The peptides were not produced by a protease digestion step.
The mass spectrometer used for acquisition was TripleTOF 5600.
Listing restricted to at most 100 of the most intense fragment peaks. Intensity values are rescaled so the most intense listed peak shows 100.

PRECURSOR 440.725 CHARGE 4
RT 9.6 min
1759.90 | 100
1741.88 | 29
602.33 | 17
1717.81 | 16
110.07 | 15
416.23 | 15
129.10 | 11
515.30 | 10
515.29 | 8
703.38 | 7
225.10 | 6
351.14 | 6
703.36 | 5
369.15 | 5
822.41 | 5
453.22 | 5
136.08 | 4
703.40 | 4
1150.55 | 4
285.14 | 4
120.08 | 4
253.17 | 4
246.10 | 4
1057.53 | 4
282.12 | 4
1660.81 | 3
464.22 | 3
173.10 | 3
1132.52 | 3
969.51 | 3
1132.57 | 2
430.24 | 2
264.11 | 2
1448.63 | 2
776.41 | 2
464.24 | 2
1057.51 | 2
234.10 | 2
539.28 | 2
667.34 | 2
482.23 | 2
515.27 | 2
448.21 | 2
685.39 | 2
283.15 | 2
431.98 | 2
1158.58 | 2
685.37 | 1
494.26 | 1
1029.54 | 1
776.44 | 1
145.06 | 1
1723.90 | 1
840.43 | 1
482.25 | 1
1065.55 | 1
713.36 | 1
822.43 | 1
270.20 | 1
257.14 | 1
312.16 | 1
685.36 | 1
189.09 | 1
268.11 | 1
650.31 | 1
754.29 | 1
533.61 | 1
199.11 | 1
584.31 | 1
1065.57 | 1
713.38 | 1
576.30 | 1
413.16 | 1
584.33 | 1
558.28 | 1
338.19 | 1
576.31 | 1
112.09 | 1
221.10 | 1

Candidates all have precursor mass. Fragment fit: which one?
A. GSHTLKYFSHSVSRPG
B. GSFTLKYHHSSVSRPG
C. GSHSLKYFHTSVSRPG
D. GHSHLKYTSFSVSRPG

C. b and y ions matched to peaks: 9 for A, 9 for B, 15 for C and 6 for D.

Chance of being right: 99%
Annotated peaks:
1759.90	prec
602.33	y6
110.07	H immonium
416.23	y4
515.30	y5
703.38	y7
351.14	b4-H2O
369.15	b4
136.08	Y immonium
1150.55	y10
120.08	F immonium
1057.53	b9
282.12	b3
464.22	b5-H2O
173.10	y2
969.51	y9-H2O
1132.57	y10-H2O
430.24	internal SVSR
264.11	b3-H2O
539.28	y14+++
482.23	b5
1158.58	b10
685.37	y7-H2O
494.26	y9++
1029.54	a9
145.06	b2
840.43	y8
822.43	y8-H2O
312.16	y3-NH3
584.31	y6-H2O
576.30	internal KYFH
338.19	internal HSL
112.09	R-NH3 immonium